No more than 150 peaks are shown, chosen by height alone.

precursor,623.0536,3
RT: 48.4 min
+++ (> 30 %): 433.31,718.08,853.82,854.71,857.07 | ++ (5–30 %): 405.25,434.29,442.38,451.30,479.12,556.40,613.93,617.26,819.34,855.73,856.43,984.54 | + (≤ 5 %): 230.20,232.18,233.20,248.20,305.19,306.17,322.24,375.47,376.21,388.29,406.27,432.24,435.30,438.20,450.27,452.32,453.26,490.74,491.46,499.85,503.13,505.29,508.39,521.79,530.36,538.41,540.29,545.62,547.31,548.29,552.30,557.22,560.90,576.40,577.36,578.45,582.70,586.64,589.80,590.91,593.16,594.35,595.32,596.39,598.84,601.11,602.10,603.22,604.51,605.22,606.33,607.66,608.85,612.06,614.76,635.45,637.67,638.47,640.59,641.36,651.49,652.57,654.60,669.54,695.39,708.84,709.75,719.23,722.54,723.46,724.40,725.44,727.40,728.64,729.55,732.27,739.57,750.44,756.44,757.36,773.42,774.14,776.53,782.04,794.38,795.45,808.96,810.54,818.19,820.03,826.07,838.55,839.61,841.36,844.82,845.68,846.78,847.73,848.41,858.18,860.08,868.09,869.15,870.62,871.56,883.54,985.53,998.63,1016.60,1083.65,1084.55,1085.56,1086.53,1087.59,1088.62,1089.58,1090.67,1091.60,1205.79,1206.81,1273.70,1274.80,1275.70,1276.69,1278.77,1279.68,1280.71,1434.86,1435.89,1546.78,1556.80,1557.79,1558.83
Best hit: [TMTpro]-QPPEIDK[TMTpro]K[TMTpro] (very strong)
Modifications: a TMTpro tag on the N-terminus, a TMTpro tag on K7 and a TMTpro tag on K8; Molecular formula: C66[13C]21H146N14[15N]6O23; Theoretical neutral mass: 1866.1396 Da; Bond coverage: 6 of 7; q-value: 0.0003; Protein match: Protein LYRIC (MTDH, Q86UE4); Location: 151-158; Organism: Homo sapiens; Measured neutral mass: 1866.139 Da; Order not shown by the fragments: P3-E4
Fragment ions: a1 = 405.25, b1 = 433.31, y2^2 = 442.38, y1 = 451.30, y1 iso1 = 452.32, y7^3 = 479.12, y3^2 = 499.85, y4^2 = 556.40, prec-18^3 = 617.26, y6^2 = 669.54, y7^2 = 718.08, b4 = 756.44, b4 iso1 = 757.36, y2 = 883.54, b6 = 984.54, b6 iso1 = 985.53

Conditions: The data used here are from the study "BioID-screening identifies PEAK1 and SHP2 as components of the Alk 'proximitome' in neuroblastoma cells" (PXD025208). Sample source (organism): Homo sapiens. Conditions of this sample: strain: neuroblastoma cell line expressing inducible ALK-BirA*; material: cells; extract: streptavidin pull-down of biotinylated proteins. Cleaved with trypsin. MS instrument: Orbitrap Fusion Lumos | fragmentation: CID. The fragment scans are low resolution (about ±0.5 m/z).